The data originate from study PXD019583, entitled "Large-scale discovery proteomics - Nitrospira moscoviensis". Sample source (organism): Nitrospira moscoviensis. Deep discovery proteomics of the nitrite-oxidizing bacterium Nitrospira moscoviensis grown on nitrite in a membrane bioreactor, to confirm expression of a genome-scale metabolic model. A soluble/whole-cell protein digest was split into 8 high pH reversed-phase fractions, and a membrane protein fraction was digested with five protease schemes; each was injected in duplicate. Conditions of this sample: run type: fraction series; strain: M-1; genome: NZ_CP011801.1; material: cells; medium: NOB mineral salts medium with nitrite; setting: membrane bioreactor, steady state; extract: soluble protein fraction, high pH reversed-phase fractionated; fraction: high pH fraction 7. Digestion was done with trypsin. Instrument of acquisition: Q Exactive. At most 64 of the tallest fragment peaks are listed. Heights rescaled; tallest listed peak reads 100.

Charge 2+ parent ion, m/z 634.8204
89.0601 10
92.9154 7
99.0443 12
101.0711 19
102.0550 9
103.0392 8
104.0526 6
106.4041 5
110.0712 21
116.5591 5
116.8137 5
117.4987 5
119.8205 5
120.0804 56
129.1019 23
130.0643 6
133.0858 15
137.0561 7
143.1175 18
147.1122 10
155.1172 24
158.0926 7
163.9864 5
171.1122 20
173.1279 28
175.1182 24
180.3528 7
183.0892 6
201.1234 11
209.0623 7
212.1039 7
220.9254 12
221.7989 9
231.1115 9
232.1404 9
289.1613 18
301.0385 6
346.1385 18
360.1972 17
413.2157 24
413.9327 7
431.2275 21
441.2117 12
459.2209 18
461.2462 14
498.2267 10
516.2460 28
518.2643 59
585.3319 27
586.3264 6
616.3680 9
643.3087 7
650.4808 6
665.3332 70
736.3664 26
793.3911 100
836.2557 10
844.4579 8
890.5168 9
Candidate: QFSIGAFGTAGGR
Certainty: 0.99
Other possibilities: n/a
Mods: none | Chemical formula: C56H85N17O17 | Theoretical neutral mass: 1267.6309 Da | Share of listed intensity explained: 58% | Bond coverage: 9 of 12 | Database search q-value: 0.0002 | From protein: Methylamine utilization protein MauG (ccA1, A0A0K2G8U7) | Residues: 80-92 | Order not shown by the fragments: Q1-I4
Peak annotations:
793.3911 → y9
665.3332 → y7
518.2643 → y6
120.0804 → imm(F)
516.2460 → b5-NH3
173.1279 → internal SI-CO
736.3664 → y8
175.1182 → y1
171.1122 → internal IG
101.0711 → a1
289.1613 → y3
143.1175 → internal IG-CO
346.1385 → b3-NH3
459.2209 → b4-NH3
360.1972 → y4
461.2462 → y5
201.1234 → internal SI
232.1404 → y2
158.0926 → y1-NH3